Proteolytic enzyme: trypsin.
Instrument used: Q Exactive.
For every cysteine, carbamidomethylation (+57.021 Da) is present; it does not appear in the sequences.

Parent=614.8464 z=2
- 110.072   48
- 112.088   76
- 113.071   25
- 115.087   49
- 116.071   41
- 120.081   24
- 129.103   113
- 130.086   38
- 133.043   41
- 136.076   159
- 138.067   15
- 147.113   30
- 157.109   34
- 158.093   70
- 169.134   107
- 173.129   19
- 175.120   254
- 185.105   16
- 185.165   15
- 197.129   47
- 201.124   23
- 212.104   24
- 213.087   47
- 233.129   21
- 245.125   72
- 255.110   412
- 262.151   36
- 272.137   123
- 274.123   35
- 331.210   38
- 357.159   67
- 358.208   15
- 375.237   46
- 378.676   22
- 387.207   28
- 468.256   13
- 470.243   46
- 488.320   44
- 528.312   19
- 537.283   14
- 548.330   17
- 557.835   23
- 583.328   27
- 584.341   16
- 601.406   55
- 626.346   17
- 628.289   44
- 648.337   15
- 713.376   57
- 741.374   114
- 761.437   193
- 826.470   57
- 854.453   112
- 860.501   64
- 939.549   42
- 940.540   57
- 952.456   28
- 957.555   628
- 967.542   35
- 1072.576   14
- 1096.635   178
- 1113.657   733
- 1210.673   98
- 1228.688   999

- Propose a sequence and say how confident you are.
  DRPVCLILSR [99%]

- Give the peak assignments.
  175.12 y1, 262.15 y2, 375.24 y3, 488.32 y4, 601.41 y5, 761.44 y6, 860.50 y7, 957.56 y8, 1113.66 y9, 272.14 b2, 468.26 b4, 628.29 b5, 741.37 b6, 854.45 b7, 967.54 b8, 157.11 y1-H2O, 158.09 y1-NH3, 245.13 y2-NH3, 358.21 y3-NH3, 939.55 y8-H2O, 940.54 y8-NH3, 1096.64 y9-NH3, 548.33 y9-H2O 2+, 255.11 b2-NH3, 713.38 a6, 1228.69 precursor, 169.13 internal PV-CO, 173.13 internal LS-CO, 197.13 internal PV, 201.12 internal LS, 274.12 internal CL, 357.16 internal PVC, 387.21 internal CLI, 470.24 internal PVCL, 583.33 internal PVCLI, 112.09 imm. R-NH3, 133.04 imm. C(cam)

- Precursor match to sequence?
  A theoretical m/z of 614.8452 puts the error at +2.0 ppm.

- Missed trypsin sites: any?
  Count: 0.

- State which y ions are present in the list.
  y1, y2, y3, y4, y5, y6, y7, y8 and y9.